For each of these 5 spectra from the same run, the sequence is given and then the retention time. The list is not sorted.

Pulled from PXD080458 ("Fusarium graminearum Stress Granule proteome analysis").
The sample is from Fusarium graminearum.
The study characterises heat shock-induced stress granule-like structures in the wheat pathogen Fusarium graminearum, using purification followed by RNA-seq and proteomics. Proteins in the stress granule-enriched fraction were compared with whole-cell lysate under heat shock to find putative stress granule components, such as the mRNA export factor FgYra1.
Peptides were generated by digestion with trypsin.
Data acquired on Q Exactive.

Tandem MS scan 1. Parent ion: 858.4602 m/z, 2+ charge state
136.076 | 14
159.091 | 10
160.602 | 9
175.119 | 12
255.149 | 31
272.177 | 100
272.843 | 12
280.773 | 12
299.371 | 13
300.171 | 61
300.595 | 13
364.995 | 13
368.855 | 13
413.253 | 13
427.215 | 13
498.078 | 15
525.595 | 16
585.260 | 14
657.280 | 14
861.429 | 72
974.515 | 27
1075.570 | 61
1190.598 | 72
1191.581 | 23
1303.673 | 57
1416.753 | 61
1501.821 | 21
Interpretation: WILLDTLGC[+57.0215]GLEGLR
P(correct): 0.99
Alternative assignments: nothing close
Peak labels:
136.076 | 14 = n/a
159.091 | 10 = immonium W
160.602 | 9 = n/a
175.119 | 12 = y1+
255.149 | 31 = n/a
272.177 | 100 = a2+
272.843 | 12 = n/a
280.773 | 12 = n/a
299.371 | 13 = n/a
300.171 | 61 = b2+
300.595 | 13 = n/a
364.995 | 13 = n/a
368.855 | 13 = n/a
413.253 | 13 = b3+
427.215 | 13 = n/a
498.078 | 15 = n/a
525.595 | 16 = n/a
585.260 | 14 = n/a
657.280 | 14 = n/a
861.429 | 72 = y8+
974.515 | 27 = y9+
1075.570 | 61 = y10+
1190.598 | 72 = y11+
1191.581 | 23 = n/a
1303.673 | 57 = y12+
1416.753 | 61 = y13+
1501.821 | 21 = n/a
tR = 71.5 min

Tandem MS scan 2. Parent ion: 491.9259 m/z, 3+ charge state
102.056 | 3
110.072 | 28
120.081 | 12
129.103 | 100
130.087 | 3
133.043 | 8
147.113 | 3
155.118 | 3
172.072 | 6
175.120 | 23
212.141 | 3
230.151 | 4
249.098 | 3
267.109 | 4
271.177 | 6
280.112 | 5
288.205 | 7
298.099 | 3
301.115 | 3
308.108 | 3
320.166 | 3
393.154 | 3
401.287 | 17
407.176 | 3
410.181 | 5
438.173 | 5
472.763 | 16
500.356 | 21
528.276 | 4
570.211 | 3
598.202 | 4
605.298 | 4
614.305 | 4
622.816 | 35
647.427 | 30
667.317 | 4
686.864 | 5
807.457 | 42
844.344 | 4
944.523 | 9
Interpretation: TKGNEHC[+57.0215]FVILR
P(correct): 0.99
Alternative assignments: nothing close
Peak labels:
102.056 | 3 = immonium E
110.072 | 28 = immonium H
120.081 | 12 = immonium F
129.103 | 100 = n/a
130.087 | 3 = n/a
133.043 | 8 = immonium C(cam)
147.113 | 3 = n/a
155.118 | 3 = n/a
172.072 | 6 = GN internal
175.120 | 23 = y1+
212.141 | 3 = b2-H2O+
230.151 | 4 = b2+
249.098 | 3 = EH-H2O internal
267.109 | 4 = EH internal
271.177 | 6 = y2-NH3+
280.112 | 5 = C[+57.0215]F-CO internal
288.205 | 7 = y2+
298.099 | 3 = HC[+57.0215] internal
301.115 | 3 = GNE internal
308.108 | 3 = C[+57.0215]F internal
320.166 | 3 = n/a
393.154 | 3 = n/a
401.287 | 17 = y3+
407.176 | 3 = C[+57.0215]FV internal
410.181 | 5 = n/a
438.173 | 5 = GNEH internal
472.763 | 16 = y7++
500.356 | 21 = y4+
528.276 | 4 = y8-H2O++
570.211 | 3 = n/a
598.202 | 4 = n/a
605.298 | 4 = n/a
614.305 | 4 = y10-NH3++
622.816 | 35 = y10++
647.427 | 30 = y5+
667.317 | 4 = b6+
686.864 | 5 = y11++
807.457 | 42 = y6+
844.344 | 4 = n/a
944.523 | 9 = y7+
tR = 30.8 min

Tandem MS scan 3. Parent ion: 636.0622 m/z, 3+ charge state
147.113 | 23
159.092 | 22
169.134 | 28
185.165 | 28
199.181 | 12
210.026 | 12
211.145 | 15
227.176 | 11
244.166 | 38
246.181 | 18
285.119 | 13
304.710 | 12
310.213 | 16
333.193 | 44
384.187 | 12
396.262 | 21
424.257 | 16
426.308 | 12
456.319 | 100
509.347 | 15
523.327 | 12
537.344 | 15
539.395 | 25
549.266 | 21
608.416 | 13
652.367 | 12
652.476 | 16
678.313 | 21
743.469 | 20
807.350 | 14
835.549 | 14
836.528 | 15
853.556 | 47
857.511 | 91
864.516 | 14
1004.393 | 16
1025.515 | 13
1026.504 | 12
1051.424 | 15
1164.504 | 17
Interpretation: AKLLIISNPVNSTVPIVK
P(correct): 0.99
Alternative assignments: nothing close
Peak labels:
147.113 | 23 = y1+
159.092 | 22 = n/a
169.134 | 28 = n/a
185.165 | 28 = n/a
199.181 | 12 = LL-CO internal
210.026 | 12 = n/a
211.145 | 15 = PI internal
227.176 | 11 = LL internal
244.166 | 38 = n/a
246.181 | 18 = y2+
285.119 | 13 = n/a
304.710 | 12 = n/a
310.213 | 16 = VPI internal
333.193 | 44 = n/a
384.187 | 12 = n/a
396.262 | 21 = n/a
424.257 | 16 = n/a
426.308 | 12 = b4+
456.319 | 100 = y4+
509.347 | 15 = n/a
523.327 | 12 = n/a
537.344 | 15 = n/a
539.395 | 25 = b5+
549.266 | 21 = n/a
608.416 | 13 = n/a
652.367 | 12 = n/a
652.476 | 16 = b6+
678.313 | 21 = n/a
743.469 | 20 = y7+
807.350 | 14 = n/a
835.549 | 14 = b8-H2O+
836.528 | 15 = b8-NH3+
853.556 | 47 = b8+
857.511 | 91 = y8+
864.516 | 14 = n/a
1004.393 | 16 = n/a
1025.515 | 13 = n/a
1026.504 | 12 = n/a
1051.424 | 15 = n/a
1164.504 | 17 = n/a
tR = 50.5 min

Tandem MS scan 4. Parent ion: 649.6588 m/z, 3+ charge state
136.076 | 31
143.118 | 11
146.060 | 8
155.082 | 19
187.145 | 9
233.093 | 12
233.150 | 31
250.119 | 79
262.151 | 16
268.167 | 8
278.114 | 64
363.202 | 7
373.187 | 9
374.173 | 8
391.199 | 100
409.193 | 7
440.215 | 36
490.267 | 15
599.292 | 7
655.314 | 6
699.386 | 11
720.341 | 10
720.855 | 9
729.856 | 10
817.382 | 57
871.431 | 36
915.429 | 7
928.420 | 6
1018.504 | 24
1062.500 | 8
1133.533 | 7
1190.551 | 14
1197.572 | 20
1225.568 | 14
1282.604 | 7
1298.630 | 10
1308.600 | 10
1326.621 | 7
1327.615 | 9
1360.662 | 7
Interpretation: NYIVPGLGDFGDRFYTI
P(correct): 0.99
Alternative assignments: nothing close
Peak labels:
136.076 | 31 = immonium Y
143.118 | 11 = n/a
146.060 | 8 = n/a
155.082 | 19 = PG internal
187.145 | 9 = n/a
233.093 | 12 = n/a
233.150 | 31 = y2+
250.119 | 79 = a2+
262.151 | 16 = n/a
268.167 | 8 = PGL internal
278.114 | 64 = b2+
363.202 | 7 = a3+
373.187 | 9 = b3-H2O+
374.173 | 8 = b3-NH3+
391.199 | 100 = b3+
409.193 | 7 = n/a
440.215 | 36 = PGLGD internal
490.267 | 15 = b4+
599.292 | 7 = n/a
655.314 | 6 = n/a
699.386 | 11 = y5+
720.341 | 10 = n/a
720.855 | 9 = n/a
729.856 | 10 = n/a
817.382 | 57 = n/a
871.431 | 36 = y7+
915.429 | 7 = n/a
928.420 | 6 = n/a
1018.504 | 24 = y8+
1062.500 | 8 = n/a
1133.533 | 7 = y9+
1190.551 | 14 = y10+
1197.572 | 20 = n/a
1225.568 | 14 = n/a
1282.604 | 7 = n/a
1298.630 | 10 = n/a
1308.600 | 10 = n/a
1326.621 | 7 = n/a
1327.615 | 9 = n/a
1360.662 | 7 = y12+
tR = 67.2 min

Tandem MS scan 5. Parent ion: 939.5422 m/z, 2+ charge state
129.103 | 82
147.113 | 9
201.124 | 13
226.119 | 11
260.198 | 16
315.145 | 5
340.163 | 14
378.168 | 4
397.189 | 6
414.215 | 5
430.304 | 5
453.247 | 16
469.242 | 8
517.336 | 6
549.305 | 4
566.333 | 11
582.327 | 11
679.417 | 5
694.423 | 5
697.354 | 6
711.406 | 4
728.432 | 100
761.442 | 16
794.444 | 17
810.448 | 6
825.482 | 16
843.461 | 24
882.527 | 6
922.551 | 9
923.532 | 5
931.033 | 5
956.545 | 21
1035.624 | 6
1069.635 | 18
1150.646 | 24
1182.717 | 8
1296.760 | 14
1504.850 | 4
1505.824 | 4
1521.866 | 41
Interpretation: DIKPQNLLLDPNSGILK
P(correct): 0.99
Alternative assignments: nothing close
Peak labels:
129.103 | 82 = y1-H2O+
147.113 | 9 = y1+
201.124 | 13 = a2+
226.119 | 11 = PQ internal
260.198 | 16 = y2+
315.145 | 5 = n/a
340.163 | 14 = PQN internal
378.168 | 4 = n/a
397.189 | 6 = n/a
414.215 | 5 = n/a
430.304 | 5 = y4+
453.247 | 16 = PQNL internal
469.242 | 8 = PNSGI internal
517.336 | 6 = y5+
549.305 | 4 = n/a
566.333 | 11 = PQNLL internal
582.327 | 11 = b5+
679.417 | 5 = PQNLLL internal
694.423 | 5 = n/a
697.354 | 6 = n/a
711.406 | 4 = y7-NH3+
728.432 | 100 = y7+
761.442 | 16 = y14++
794.444 | 17 = n/a
810.448 | 6 = n/a
825.482 | 16 = y15++
843.461 | 24 = y8+
882.527 | 6 = n/a
922.551 | 9 = n/a
923.532 | 5 = n/a
931.033 | 5 = precursor-NH3++
956.545 | 21 = y9+
1035.624 | 6 = b9+
1069.635 | 18 = y10+
1150.646 | 24 = b10+
1182.717 | 8 = y11+
1296.760 | 14 = y12+
1504.850 | 4 = y14-NH3+
1505.824 | 4 = n/a
1521.866 | 41 = y14+
tR = 53.6 min